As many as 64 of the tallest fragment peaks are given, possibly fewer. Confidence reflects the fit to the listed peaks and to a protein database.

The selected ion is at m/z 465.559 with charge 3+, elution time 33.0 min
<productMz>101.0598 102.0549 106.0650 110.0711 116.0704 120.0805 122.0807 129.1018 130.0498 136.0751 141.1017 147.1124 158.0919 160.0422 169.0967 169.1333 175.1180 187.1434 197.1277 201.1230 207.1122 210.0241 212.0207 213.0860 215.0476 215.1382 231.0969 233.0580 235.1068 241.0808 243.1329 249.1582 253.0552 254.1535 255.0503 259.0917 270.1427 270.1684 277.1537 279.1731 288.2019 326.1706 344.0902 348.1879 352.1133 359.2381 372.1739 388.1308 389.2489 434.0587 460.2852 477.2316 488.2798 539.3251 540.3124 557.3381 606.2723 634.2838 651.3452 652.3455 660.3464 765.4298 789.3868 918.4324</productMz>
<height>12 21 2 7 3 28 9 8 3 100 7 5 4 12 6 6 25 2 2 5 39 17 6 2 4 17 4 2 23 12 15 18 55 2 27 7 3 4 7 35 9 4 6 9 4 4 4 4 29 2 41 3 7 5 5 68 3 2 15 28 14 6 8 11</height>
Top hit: AYLEEECPATLR - 0.99
Elemental formula: C60H95N15O21S
Calculated mass: 1393.6548 Da
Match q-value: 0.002
Taxon: Homo sapiens
Observed mass: 1393.655 Da
Stretches of unproven order: A1-Y2
Peaks accounted for: E immonium (102.0549), Y immonium (136.0751), internal PA-CO (141.1017), y1-NH3+ (158.0919), internal PA (169.0967), y1+ (175.1180), internal TL-CO (187.1434), internal TL-H2O (197.1277), a2+ (207.1122), internal EC-H2O (215.0476), internal TL (215.1382), internal EE-CO (231.0969), internal EC (233.0580), b2+ (235.1068), internal EE-H2O (241.0808), internal LE (243.1329), internal YL-CO (249.1582), internal EE (259.0917), internal PAT (270.1427), y5-H2O++ (270.1684), internal YL (277.1537), y5++ (279.1731), y2+ (288.2019), b3+ (348.1879), internal LEE (372.1739), internal EEE (388.1308), y3+ (389.2489), y4+ (460.2852), b4+ (477.2316), y5-H2O+ (539.3251), y5-NH3+ (540.3124), y5+ (557.3381), b5+ (606.2723), y6+ (660.3464), y7+ (789.3868), y8+ (918.4324)

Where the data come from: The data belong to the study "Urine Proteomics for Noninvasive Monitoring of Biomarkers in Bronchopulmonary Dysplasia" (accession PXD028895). The material is from Homo sapiens. Conditions of this sample: material: urine; time: within 72 hours of birth; extract: MStern Blotting tryptic digest. The proteins were cleaved with trypsin. Instrument: Q Exactive; fragmentation: HCD.